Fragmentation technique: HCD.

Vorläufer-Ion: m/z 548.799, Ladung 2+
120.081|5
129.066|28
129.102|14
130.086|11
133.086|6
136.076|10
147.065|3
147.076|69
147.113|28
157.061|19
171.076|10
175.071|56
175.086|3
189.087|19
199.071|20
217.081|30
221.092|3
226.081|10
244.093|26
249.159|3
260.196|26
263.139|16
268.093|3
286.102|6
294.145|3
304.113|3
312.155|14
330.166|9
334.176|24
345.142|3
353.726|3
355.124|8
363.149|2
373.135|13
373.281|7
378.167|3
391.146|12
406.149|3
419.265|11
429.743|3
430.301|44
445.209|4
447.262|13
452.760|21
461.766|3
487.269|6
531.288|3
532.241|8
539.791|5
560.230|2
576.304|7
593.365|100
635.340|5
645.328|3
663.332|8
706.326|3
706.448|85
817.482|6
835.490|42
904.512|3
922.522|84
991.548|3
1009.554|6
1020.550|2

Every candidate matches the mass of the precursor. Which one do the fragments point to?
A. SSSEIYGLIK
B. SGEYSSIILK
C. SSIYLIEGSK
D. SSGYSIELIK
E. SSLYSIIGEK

A

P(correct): 0.99
Identified fragments:
mz,ion
129.102,y1-H2O
130.086,y1-NH3
136.076,imm(Y)
147.076,a2
147.113,y1
157.061,b2-H2O
175.071,b2
189.087,SE-CO internal
199.071,SE-H2O internal
217.081,SE internal
221.092,YG internal
244.093,b3-H2O
260.196,y2
286.102,SSE-H2O internal
304.113,SSE internal
312.155,SEI-H2O internal
330.166,SEI internal
334.176,IYG internal
353.726,y6²⁺
363.149,a4
373.135,b4-H2O
373.281,y3
391.146,b4
430.301,y4
447.262,IYGL internal
452.760,y8-H2O²⁺
461.766,y8²⁺
539.791,prec-H2O²⁺
593.365,y5
706.448,y6
817.482,y7-H2O
835.490,y7
904.512,y8-H2O
922.522,y8
991.548,y9-H2O
1009.554,y9